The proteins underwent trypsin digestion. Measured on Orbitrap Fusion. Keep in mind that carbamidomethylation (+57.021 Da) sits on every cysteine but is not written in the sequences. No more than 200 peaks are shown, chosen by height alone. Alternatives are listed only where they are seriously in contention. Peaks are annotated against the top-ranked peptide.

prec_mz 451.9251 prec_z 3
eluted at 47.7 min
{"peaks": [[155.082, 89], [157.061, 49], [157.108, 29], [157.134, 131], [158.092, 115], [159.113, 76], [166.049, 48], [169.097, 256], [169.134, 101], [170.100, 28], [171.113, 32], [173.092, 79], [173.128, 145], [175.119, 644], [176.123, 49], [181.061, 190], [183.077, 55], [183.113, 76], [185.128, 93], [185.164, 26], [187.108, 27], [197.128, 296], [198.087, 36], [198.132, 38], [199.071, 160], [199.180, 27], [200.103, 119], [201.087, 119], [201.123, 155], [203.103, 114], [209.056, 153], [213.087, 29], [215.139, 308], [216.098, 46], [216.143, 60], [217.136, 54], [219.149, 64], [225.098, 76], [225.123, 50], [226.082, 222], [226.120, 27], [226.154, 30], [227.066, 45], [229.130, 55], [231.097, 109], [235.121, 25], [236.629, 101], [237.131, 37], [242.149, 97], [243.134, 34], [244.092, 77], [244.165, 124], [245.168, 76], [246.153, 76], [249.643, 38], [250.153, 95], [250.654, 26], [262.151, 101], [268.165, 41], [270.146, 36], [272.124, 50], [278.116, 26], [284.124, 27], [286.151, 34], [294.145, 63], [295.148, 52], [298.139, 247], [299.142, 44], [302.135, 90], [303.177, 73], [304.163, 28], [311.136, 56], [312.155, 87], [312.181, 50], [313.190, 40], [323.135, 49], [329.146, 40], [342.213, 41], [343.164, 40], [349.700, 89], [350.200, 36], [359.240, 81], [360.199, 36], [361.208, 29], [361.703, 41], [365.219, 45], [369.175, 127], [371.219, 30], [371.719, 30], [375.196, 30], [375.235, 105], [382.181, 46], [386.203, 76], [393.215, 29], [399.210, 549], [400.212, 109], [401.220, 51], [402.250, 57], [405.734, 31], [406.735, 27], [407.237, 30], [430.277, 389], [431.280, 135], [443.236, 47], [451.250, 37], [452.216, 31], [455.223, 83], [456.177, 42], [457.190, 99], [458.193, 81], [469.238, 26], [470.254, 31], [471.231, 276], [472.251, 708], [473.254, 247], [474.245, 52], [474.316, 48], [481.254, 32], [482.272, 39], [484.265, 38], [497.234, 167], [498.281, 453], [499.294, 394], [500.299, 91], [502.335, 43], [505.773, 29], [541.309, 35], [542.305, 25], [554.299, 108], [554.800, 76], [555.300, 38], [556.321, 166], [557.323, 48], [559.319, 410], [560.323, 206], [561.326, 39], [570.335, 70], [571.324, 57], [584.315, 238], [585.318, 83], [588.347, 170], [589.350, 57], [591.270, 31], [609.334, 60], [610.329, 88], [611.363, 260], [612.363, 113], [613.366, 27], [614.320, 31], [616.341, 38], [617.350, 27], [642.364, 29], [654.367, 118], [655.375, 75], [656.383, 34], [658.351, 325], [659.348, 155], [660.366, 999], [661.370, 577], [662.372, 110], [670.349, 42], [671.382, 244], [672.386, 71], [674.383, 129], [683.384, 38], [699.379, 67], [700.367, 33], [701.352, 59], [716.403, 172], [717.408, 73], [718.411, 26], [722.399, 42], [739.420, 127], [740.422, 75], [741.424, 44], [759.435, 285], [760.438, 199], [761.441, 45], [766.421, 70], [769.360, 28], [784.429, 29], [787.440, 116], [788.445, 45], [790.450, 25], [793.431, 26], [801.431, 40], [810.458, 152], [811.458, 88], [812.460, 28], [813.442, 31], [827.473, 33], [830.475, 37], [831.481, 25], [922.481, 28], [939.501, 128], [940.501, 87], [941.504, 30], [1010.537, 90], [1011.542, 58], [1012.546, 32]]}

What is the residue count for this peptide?
A total of 13 residues.

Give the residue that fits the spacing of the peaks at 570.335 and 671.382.
Measured gap 101.047 versus residue mass 101.048: a match to threonine (T).

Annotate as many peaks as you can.
y1-H2O (157.108), y1-NH3 (158.092), y1 (175.119), y1 isotope (176.123), y5++ (250.153), y5++ isotope (250.654), y3-NH3 (286.151), y3 (303.177), y4 (402.250), a4 (443.236), b4 (471.231), y5-NH3 (482.272), y5 (499.294), y5 isotope (500.299), a5 (556.321), a5 isotope (557.323), y6 (570.335), b5 (584.315), b5 isotope (585.318), y7 (671.382), y7 isotope (672.386), b6 (683.384), b7-H2O (766.421), b7 (784.429)

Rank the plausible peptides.
RGEQIVTAPVAGR [0.99]
Another precursor seems to contribute: ENPAEAQIVSHR/3 at m/z 450.90, with b2 (244.092), y3 (399.210), y4 (498.281), y5 (611.363), y6 (739.420), y7 (810.458), y8 (939.501), y9 (1010.537)